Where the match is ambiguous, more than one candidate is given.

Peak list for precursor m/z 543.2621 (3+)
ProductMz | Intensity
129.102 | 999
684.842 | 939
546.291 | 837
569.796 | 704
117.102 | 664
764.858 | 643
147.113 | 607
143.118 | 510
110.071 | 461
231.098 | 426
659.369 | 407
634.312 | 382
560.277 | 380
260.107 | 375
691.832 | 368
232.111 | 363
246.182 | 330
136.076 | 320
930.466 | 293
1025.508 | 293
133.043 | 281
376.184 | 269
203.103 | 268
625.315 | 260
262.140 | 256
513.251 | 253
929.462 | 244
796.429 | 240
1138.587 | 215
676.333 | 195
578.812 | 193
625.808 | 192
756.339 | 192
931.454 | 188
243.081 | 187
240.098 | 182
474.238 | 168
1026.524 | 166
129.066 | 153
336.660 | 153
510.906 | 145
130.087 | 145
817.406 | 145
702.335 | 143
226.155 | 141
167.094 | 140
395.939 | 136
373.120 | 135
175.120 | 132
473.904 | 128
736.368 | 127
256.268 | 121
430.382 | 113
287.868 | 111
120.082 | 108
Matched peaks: imm H at 110.07 | y1-H2O at 129.10 | y1-NH3 at 130.09 | imm C(cam) at 133.04 | y1 at 147.11 | internal TE-CO at 203.10 | internal TE at 231.10 | a2 at 232.11 | b2 at 260.11 | y2 at 262.14 | y3 at 376.18 | y9²⁺ at 513.25 | y5 at 546.29 | y10²⁺ at 569.80 | y11-H2O²⁺ at 625.32 | y11-NH3²⁺ at 625.81 | y11²⁺ at 634.31 | y6 at 659.37 | y12-NH3²⁺ at 676.33 | y12²⁺ at 684.84 | y13-NH3²⁺ at 756.34 | y13²⁺ at 764.86 | y7 at 796.43 | y9 at 1025.51 | y10 at 1138.59
Leading candidate: VC(+57.02)TELDNHLGINDK
P(correct): 0.99
Modifications: carbamidomethylation on C2 | Chemical formula: C67H110N20O25S | Monoisotopic mass: 1626.7672 Da | Taxon: Homo sapiens | Order not shown by the fragments: D6-N7, G10-I11

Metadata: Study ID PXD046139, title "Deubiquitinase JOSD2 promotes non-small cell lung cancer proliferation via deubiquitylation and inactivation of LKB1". The sample was prepared from Homo sapiens. The study asks how the deubiquitinase JOSD2 promotes non-small cell lung cancer growth, and it identifies LKB1 as a substrate whose kinase activity JOSD2 suppresses. Protein cleavage by trypsin. Mass spectrometer Q Exactive Plus, fragmentation HCD.